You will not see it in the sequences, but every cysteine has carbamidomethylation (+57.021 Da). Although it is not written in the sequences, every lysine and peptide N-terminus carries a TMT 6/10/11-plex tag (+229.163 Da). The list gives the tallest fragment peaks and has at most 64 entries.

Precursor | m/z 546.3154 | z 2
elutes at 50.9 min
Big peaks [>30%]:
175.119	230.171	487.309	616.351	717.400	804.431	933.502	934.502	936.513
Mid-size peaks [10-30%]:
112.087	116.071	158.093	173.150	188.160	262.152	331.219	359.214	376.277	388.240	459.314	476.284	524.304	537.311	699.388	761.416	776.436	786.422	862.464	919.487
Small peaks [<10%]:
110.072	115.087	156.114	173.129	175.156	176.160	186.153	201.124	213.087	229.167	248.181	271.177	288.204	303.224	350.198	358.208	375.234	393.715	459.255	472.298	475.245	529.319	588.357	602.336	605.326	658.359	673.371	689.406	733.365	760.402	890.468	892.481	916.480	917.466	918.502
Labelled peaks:
| m/z | ion |
|---|---|
| 175.119 | y1 +R |
| 288.204 | y2 +L |
| 375.234 | y3 +S |
| 476.284 | y4 +T |
| 605.326 | y5 +E |
| 761.416 | y7 +GV |
| 331.219 | b1 +T |
| 388.240 | b2 +G |
| 487.309 | b3 +V |
| 616.351 | b4 +E |
| 717.400 | b5 +T |
| 804.431 | b6 +S |
| 158.093 | y1-NH3 |
| 271.177 | y2-NH3 |
| 358.208 | y3-NH3 |
| 459.255 | y4-NH3 |
| 699.388 | b5-H2O |
| 786.422 | b6-H2O |
| 303.224 | a1 |
| 459.314 | a3 |
| 588.357 | a4 |
| 689.406 | a5 |
| 776.436 | a6 |
| 537.311 | precursor-H2O^2+ |
| 173.129 | internal SL-CO |
| 201.124 | internal SL |
| 112.087 | imm(R-NH3) |
| 230.171 | intact tag |
Proposed peptide: TGVETSLR
Confidence in the match: 0.99
Modified residues: only the fixed ones | Molecular formula: C43[13C]4H83N12[15N]O16 | Theoretical neutral mass: 1090.6185 Da | Backbone bonds with an ion: 7 of 7 | Protein: RuvB-like protein 2 (RVB2, Q12464) | Protein positions: 390-397 | Protein's organism: Saccharomyces cerevisiae | Stretches of unproven order: none

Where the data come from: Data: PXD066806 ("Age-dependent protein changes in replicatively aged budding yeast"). This sample is of Saccharomyces cerevisiae origin. Recorded for this sample: strain: BY4743 (diploid); material: isolated nuclei. The digestion used trypsin. Spectra were acquired on Q Exactive.